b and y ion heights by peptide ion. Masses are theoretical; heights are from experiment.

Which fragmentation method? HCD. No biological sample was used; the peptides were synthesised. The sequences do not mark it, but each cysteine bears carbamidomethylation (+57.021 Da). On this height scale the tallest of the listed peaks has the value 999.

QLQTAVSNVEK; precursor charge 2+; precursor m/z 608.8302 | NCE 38
m/z = 147.113 intensity = 360 annotation = y1 | m/z = 242.150 intensity = 413 annotation = b2 | m/z = 276.155 intensity = 480 annotation = y2 | m/z = 338.187 intensity = 13 annotation = y6²⁺ | m/z = 370.208 intensity = 160 annotation = b3
m/z = 375.224 intensity = 306 annotation = y3 | m/z = 471.256 intensity = 133 annotation = b4 | m/z = 489.267 intensity = 266 annotation = y4 | m/z = 542.293 intensity = 13 annotation = b5 | m/z = 576.299 intensity = 999 annotation = y5
m/z = 675.367 intensity = 493 annotation = y6 | m/z = 728.394 intensity = 13 annotation = b7 | m/z = 746.404 intensity = 400 annotation = y7 | m/z = 847.452 intensity = 453 annotation = y8 | m/z = 975.511 intensity = 160 annotation = y9
m/z = 1088.595 intensity = 27 annotation = y10

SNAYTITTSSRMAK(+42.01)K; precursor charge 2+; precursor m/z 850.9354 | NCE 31
m/z = 147.113 intensity = 90 annotation = y1 | m/z = 202.082 intensity = 350 annotation = b2 | m/z = 273.119 intensity = 529 annotation = b3 | m/z = 317.218 intensity = 70 annotation = y2 | m/z = 436.183 intensity = 80 annotation = b4
m/z = 537.230 intensity = 210 annotation = b5 | m/z = 633.348 intensity = 200 annotation = y11²⁺ | m/z = 714.879 intensity = 90 annotation = y12²⁺ | m/z = 750.398 intensity = 90 annotation = y13²⁺ | m/z = 777.883 intensity = 60 annotation = b14²⁺
m/z = 807.419 intensity = 80 annotation = y14²⁺ | m/z = 849.461 intensity = 240 annotation = y7 | m/z = 950.509 intensity = 420 annotation = y8 | m/z = 1051.556 intensity = 999 annotation = y9 | m/z = 1164.641 intensity = 480 annotation = y10
m/z = 1265.688 intensity = 619 annotation = y11 | m/z = 1384.653 intensity = 80 annotation = b13 | m/z = 1428.752 intensity = 70 annotation = y12

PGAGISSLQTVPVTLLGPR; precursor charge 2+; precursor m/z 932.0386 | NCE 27
m/z = 155.081 intensity = 20 annotation = b2 | m/z = 226.119 intensity = 60 annotation = b3 | m/z = 272.172 intensity = 20 annotation = y2 | m/z = 283.140 intensity = 150 annotation = b4 | m/z = 329.193 intensity = 80 annotation = y3
m/z = 396.224 intensity = 240 annotation = b5 | m/z = 442.277 intensity = 40 annotation = y4 | m/z = 483.256 intensity = 110 annotation = b6 | m/z = 555.361 intensity = 30 annotation = y5 | m/z = 570.288 intensity = 60 annotation = b7
m/z = 656.409 intensity = 60 annotation = y6 | m/z = 683.372 intensity = 100 annotation = b8 | m/z = 755.477 intensity = 20 annotation = y7 | m/z = 811.431 intensity = 160 annotation = b9 | m/z = 852.530 intensity = 999 annotation = y8
m/z = 883.512 intensity = 30 annotation = y18²⁺ | m/z = 912.479 intensity = 100 annotation = b10 | m/z = 951.599 intensity = 210 annotation = y9 | m/z = 1011.547 intensity = 220 annotation = b11 | m/z = 1052.646 intensity = 360 annotation = y10
m/z = 1180.705 intensity = 400 annotation = y11 | m/z = 1207.668 intensity = 20 annotation = b13 | m/z = 1293.789 intensity = 170 annotation = y12 | m/z = 1380.821 intensity = 200 annotation = y13 | m/z = 1467.853 intensity = 450 annotation = y14
m/z = 1534.884 intensity = 30 annotation = b16 | m/z = 1580.937 intensity = 20 annotation = y15 | m/z = 1637.958 intensity = 20 annotation = y16

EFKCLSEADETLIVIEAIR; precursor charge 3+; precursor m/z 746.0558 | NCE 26
m/z = 175.119 intensity = 90 annotation = y1 | m/z = 277.118 intensity = 20 annotation = b2 | m/z = 288.203 intensity = 100 annotation = y2 | m/z = 359.240 intensity = 130 annotation = y3 | m/z = 407.263 intensity = 50 annotation = y7²⁺
m/z = 488.283 intensity = 280 annotation = y4 | m/z = 540.737 intensity = 40 annotation = b9²⁺ | m/z = 601.367 intensity = 639 annotation = y5 | m/z = 605.258 intensity = 50 annotation = b10²⁺ | m/z = 655.782 intensity = 240 annotation = b11²⁺
m/z = 678.328 intensity = 30 annotation = b5 | m/z = 700.435 intensity = 999 annotation = y6 | m/z = 712.324 intensity = 130 annotation = b12²⁺ | m/z = 768.866 intensity = 140 annotation = b13²⁺ | m/z = 813.519 intensity = 869 annotation = y7
m/z = 818.400 intensity = 50 annotation = b14²⁺ | m/z = 894.403 intensity = 40 annotation = b7 | m/z = 926.603 intensity = 240 annotation = y8 | m/z = 965.440 intensity = 40 annotation = b8 | m/z = 1027.651 intensity = 130 annotation = y9
m/z = 1080.467 intensity = 50 annotation = b9 | m/z = 1156.694 intensity = 30 annotation = y10 | m/z = 1209.509 intensity = 50 annotation = b10 | m/z = 1271.721 intensity = 40 annotation = y11 | m/z = 1310.557 intensity = 70 annotation = b11
m/z = 1423.641 intensity = 130 annotation = b12 | m/z = 1536.725 intensity = 30 annotation = b13

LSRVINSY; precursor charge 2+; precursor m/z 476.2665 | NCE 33
m/z = 182.081 intensity = 999 annotation = y1 | m/z = 201.123 intensity = 40 annotation = b2 | m/z = 269.113 intensity = 460 annotation = y2 | m/z = 342.214 intensity = 30 annotation = b6²⁺ | m/z = 357.224 intensity = 260 annotation = b3
m/z = 383.156 intensity = 30 annotation = y3 | m/z = 385.730 intensity = 30 annotation = b7²⁺ | m/z = 456.293 intensity = 260 annotation = b4 | m/z = 569.377 intensity = 480 annotation = b5 | m/z = 683.420 intensity = 689 annotation = b6
m/z = 751.410 intensity = 50 annotation = y6 | m/z = 770.452 intensity = 280 annotation = b7 | m/z = 838.442 intensity = 130 annotation = y7

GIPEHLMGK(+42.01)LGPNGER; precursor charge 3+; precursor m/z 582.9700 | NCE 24
m/z = 171.113 intensity = 80 annotation = b2 | m/z = 286.643 intensity = 100 annotation = y5²⁺ | m/z = 315.154 intensity = 110 annotation = y6²⁺ | m/z = 361.183 intensity = 20 annotation = y3 | m/z = 371.696 intensity = 50 annotation = y7²⁺
m/z = 418.210 intensity = 140 annotation = b8²⁺ | m/z = 475.226 intensity = 30 annotation = y4 | m/z = 485.259 intensity = 30 annotation = y9²⁺ | m/z = 503.263 intensity = 150 annotation = b9²⁺ | m/z = 550.779 intensity = 10 annotation = y10²⁺
m/z = 559.805 intensity = 20 annotation = b10²⁺ | m/z = 572.279 intensity = 260 annotation = y5 | m/z = 588.316 intensity = 30 annotation = b11²⁺ | m/z = 629.300 intensity = 400 annotation = y6 | m/z = 675.851 intensity = 40 annotation = y12²⁺
m/z = 742.384 intensity = 150 annotation = y7 | m/z = 778.392 intensity = 20 annotation = b7 | m/z = 788.899 intensity = 999 annotation = y14²⁺ | m/z = 835.413 intensity = 100 annotation = b8 | m/z = 969.511 intensity = 50 annotation = y9
m/z = 1005.519 intensity = 120 annotation = b9 | m/z = 1100.552 intensity = 30 annotation = y10 | m/z = 1118.603 intensity = 30 annotation = b10 | m/z = 1175.624 intensity = 10 annotation = b11

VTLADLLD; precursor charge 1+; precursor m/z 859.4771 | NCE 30
m/z = 201.123 intensity = 666 annotation = b2 | m/z = 247.129 intensity = 444 annotation = y2 | m/z = 314.207 intensity = 333 annotation = b3 | m/z = 385.245 intensity = 999 annotation = b4 | m/z = 500.271 intensity = 666 annotation = b5
m/z = 613.356 intensity = 527 annotation = b6 | m/z = 726.440 intensity = 139 annotation = b7